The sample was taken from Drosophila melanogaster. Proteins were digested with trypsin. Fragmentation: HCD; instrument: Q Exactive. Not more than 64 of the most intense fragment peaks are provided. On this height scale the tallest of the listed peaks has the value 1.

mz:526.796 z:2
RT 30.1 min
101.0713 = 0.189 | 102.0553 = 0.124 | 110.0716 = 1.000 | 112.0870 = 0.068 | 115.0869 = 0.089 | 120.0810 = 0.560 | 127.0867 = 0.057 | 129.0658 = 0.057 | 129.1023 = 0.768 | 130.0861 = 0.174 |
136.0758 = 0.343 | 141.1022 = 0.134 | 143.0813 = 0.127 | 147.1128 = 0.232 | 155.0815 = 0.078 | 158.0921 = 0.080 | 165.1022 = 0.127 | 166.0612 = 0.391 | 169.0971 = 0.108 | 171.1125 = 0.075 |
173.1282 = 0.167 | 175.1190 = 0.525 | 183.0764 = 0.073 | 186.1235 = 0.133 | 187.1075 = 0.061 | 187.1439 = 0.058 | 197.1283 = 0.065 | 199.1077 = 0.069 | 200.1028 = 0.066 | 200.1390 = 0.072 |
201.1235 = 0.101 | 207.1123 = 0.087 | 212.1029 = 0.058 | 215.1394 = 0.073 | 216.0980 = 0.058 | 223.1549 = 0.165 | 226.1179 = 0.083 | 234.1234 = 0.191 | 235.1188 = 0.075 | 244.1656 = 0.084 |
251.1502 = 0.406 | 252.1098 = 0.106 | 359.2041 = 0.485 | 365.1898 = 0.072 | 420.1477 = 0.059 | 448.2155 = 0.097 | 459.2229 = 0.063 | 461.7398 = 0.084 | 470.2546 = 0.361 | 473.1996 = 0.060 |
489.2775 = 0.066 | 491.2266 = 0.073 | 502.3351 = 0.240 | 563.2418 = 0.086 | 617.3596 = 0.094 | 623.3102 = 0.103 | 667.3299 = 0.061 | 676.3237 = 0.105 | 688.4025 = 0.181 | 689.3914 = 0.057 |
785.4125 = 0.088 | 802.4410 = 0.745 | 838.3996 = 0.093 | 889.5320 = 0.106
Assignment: IHNADITLR, almost certain, 99%
Chemical formula: C45H77N15O14
Calculated monoisotopic mass: 1051.5774 Da
Cleavages seen: 6 of 8
Protein match: Guanylate binding protein 128up (128up, P32234)
Taxon: Drosophila melanogaster
Observed mass: 1051.577 Da
Peak assignments: y1 +R (175.12), y4 +ITL (502.34), y5 +D (617.36), y6 +A (688.40), y7 +N (802.44), y8++ +H (470.25), b2 +IH (251.15), b3 +N (365.19), y1-NH3 (158.09), y7-NH3 (785.41), y8-NH3++ (461.74), a2 (223.15), H immonium (110.07), R-NH3 immonium (112.09)